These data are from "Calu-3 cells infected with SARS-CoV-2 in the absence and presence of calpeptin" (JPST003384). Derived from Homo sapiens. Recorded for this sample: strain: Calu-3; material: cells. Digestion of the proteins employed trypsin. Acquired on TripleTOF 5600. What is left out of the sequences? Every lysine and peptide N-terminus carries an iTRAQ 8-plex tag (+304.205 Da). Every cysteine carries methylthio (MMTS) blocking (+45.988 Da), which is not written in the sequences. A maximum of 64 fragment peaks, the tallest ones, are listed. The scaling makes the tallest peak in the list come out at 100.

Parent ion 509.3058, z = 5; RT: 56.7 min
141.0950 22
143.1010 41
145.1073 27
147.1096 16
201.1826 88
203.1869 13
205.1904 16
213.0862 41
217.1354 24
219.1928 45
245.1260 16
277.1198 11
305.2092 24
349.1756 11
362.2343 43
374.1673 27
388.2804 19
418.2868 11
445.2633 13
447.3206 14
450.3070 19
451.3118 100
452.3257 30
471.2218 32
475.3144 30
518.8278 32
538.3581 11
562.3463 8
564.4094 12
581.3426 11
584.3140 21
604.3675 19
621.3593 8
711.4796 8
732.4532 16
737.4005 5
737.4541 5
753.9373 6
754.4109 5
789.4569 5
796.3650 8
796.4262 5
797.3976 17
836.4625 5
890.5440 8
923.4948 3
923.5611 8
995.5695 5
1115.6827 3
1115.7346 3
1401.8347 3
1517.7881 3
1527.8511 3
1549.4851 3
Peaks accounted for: 451.3118 -> y1 +K, 564.4094 -> y2 +I, 711.4796 -> y3 +F, 923.5611 -> y5 +PD, 362.2343 -> b1 +G, 475.3144 -> b2 +I, 604.3675 -> b3 +E, 518.8278 -> b4 2+ +K, 753.9373 -> b8 2+, 1115.6827 -> b5-H2O, 447.3206 -> a2, 471.2218 -> internal-PPFE
Match: GIEKPPFELPDFIK (99%)
Modifications: only the fixed ones; Formula: C100[13C]21H192N25[15N]3O30; Calculated monoisotopic mass: 2541.4975 Da; Explained intensity: 31%; Bonds covered: 9 of 13; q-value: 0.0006; Taxon: Homo sapiens; Neutral mass: 2541.493 Da; Residues the ladder does not order: P5-E8, P10-D11